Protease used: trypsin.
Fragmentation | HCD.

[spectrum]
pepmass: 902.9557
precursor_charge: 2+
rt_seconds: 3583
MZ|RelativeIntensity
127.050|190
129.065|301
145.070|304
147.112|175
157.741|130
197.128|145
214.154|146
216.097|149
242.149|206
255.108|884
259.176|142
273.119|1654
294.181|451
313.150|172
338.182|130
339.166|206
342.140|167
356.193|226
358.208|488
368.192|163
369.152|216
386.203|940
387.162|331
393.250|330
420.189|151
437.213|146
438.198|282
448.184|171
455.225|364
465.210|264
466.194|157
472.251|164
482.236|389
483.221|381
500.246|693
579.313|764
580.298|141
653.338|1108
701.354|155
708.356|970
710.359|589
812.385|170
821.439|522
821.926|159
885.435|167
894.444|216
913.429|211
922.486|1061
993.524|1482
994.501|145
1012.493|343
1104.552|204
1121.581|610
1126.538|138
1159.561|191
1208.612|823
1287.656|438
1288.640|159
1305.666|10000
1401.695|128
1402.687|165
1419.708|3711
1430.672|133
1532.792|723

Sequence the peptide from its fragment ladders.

Converting the precursor at m/z 902.9557 (2+) to neutral mass gives 1803.897 Da.

y series, C-terminal residue first, counted from water plus a proton (19.018):
y1 147.112: +128.094 = K
y2 294.181: +147.069 = F
y3 393.250: +99.069 = V
y 579.313: +186.063 = a gap, perhaps W, or A + D, or E + G
y 708.356: +129.043 = E
y 821.439: +113.083 = L/I
y 922.486: +101.047 = T
y 993.524: +71.038 = A
y 1121.581: +128.057 = Q
y 1208.612: +87.031 = S
y 1305.666: +97.054 = P
y 1419.708: +114.042 = N
y 1532.792: +113.084 = L/I
MH+ minus the last y ion: 272.11 = a stretch of undetermined residues

Starting from a proton (1.007), the b series reads from the N-terminus:
b 273.119: +272.112 = a stretch of undetermined residues
b 386.203: +113.084 = L/I
b 500.246: +114.043 = N
b 812.385: +312.139 = a stretch of undetermined residues

Sequence with mass gaps: <gap 272.112>LNPSQATLE<gap 186.063>VFK. Read L as L or I.

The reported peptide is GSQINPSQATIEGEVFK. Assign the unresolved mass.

GSQ accounts for the 272.112 gap (calc. 272.112).
GE accounts for the 186.063 gap (calc. 186.064).
Whole peptide: calculated 1803.900 Da, measured 1803.897.

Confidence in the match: confident, 99%
Ions assigned: [(127.050, "b2-H2O"), (147.112, "y1"), (214.154, "internal QI-CO"), (216.097, "internal SQ"), (242.149, "internal QI"), (255.108, "b3-H2O"), (273.119, "b3"), (294.181, "y2"), (313.150, "internal PSQ"), (356.193, "internal QIN"), (358.208, "a4"), (368.192, "b4-H2O"), (386.203, "b4"), (393.250, "y3"), (472.251, "a5"), (482.236, "b5-H2O"), (483.221, "b5-NH3"), (500.246, "b5"), (579.313, "y5"), (653.338, "y12++"), (701.354, "y13-H2O++"), (708.356, "y6"), (710.359, "y13++"), (812.385, "b8"), (821.439, "y7"), (821.926, "y15-H2O++"), (894.444, "p-NH3++"), (922.486, "y8"), (993.524, "y9"), (1104.552, "y10-NH3"), (1121.581, "y10"), (1208.612, "y11"), (1287.656, "y12-H2O"), (1288.640, "y12-NH3"), (1305.666, "y12"), (1401.695, "y13-H2O"), (1402.687, "y13-NH3"), (1419.708, "y13"), (1532.792, "y14")]